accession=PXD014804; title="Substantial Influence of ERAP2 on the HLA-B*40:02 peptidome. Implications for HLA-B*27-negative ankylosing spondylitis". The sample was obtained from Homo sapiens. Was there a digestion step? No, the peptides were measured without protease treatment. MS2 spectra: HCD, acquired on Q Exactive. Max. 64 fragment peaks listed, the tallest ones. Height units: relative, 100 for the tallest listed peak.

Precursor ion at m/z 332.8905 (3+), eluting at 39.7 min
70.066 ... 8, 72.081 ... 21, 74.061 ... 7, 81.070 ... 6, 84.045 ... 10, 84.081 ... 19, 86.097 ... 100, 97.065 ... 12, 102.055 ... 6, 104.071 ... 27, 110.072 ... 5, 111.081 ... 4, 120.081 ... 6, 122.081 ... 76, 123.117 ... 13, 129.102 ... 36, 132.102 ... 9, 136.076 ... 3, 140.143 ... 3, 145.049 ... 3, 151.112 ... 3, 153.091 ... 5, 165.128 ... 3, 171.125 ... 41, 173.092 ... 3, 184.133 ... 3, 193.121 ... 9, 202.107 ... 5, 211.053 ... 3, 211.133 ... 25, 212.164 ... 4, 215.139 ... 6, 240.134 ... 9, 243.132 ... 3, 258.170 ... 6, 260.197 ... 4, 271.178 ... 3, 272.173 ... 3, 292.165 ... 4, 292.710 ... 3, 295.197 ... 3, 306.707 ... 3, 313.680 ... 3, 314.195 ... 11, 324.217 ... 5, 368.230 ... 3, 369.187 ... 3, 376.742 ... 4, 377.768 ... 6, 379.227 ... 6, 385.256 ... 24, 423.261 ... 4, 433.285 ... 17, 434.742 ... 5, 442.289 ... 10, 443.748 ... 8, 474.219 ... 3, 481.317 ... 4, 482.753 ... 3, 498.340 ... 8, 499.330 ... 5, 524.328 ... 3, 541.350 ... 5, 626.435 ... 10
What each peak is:
mz,ion
70.07,imm(P)
84.05,imm(E-H2O)
84.08,imm(K-NH3)
86.10,imm(L/I)
102.06,imm(E)
132.10,y1
215.14,a2
243.13,b2
271.18,y2-NH3
295.20,y7+++
306.71,b5++
368.23,y3-NH3
377.77,y6++
385.26,y3
433.29,b7++
442.29,y7++
481.32,b4-H2O
498.34,y4
626.44,y5
Possible peptides:
1) IEKKLPRL: very high
Mods: none | Chemical formula: C46H85N13O11 | Precursor mass error: +0.5 ppm | Matched intensity: 37% | Bond coverage: 6 of 7 | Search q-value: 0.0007 | Species: Homo sapiens | Observed mass: 995.650 Da | Residues the ladder does not order: P6-R7